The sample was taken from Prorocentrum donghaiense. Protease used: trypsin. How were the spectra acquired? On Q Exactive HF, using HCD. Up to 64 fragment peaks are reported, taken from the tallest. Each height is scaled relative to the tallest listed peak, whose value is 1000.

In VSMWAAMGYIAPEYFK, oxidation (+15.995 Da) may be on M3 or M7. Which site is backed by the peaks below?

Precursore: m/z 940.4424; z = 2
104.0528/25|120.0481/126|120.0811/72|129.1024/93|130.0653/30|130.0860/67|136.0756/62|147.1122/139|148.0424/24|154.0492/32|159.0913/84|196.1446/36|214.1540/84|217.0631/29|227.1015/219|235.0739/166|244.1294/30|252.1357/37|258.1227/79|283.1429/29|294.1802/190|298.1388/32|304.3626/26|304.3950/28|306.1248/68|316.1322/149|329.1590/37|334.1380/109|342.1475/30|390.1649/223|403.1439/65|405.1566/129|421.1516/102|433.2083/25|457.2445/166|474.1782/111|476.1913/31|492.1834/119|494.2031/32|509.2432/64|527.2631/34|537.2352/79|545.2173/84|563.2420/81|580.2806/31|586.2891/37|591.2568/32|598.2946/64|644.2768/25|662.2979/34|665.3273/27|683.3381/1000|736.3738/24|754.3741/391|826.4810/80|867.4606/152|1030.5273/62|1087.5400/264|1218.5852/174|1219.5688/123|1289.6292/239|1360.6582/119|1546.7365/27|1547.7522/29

Answer: M3 (VSM[Oxidation]WAAMGYIAPEYFK). Modification at M3 explains y10 at 1218.5852, y11 at 1289.6292 and y12 at 1360.6582; modification at M7 does not.

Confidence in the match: 99%
Fragment assignments: 104.0528 Imm-M, 120.0811 Imm-F, 129.1024 y1-H2O, 130.0860 y1-NH3, 136.0756 Imm-Y, 147.1122 y1, 159.0913 Imm-W, 217.0631 internal SM[Oxidation]-H2O, 227.1015 internal PE, 235.0739 internal SM[Oxidation], 258.1227 internal WA, 294.1802 y2, 298.1388 internal APE, 316.1322 b3-H2O, 329.1590 internal WAA, 334.1380 b3, 390.1649 internal PEY, 403.1439 internal SM[Oxidation]W-H2O, 405.1566 internal M[Oxidation]WA, 421.1516 internal SM[Oxidation]W, 457.2445 y3, 527.2631 b5-CH4SO, 537.2352 internal PEYF, 586.2891 y4, 591.2568 b5, 598.2946 b6-CH4SO, 644.2768 b6-H2O, 662.2979 b6, 665.3273 y5-H2O, 683.3381 y5, 736.3738 y6-H2O, 754.3741 y6, 867.4606 y7, 1030.5273 y8, 1087.5400 y9, 1218.5852 y10, 1289.6292 y11, 1360.6582 y12, 1546.7365 y13, 1547.7522 y13 13C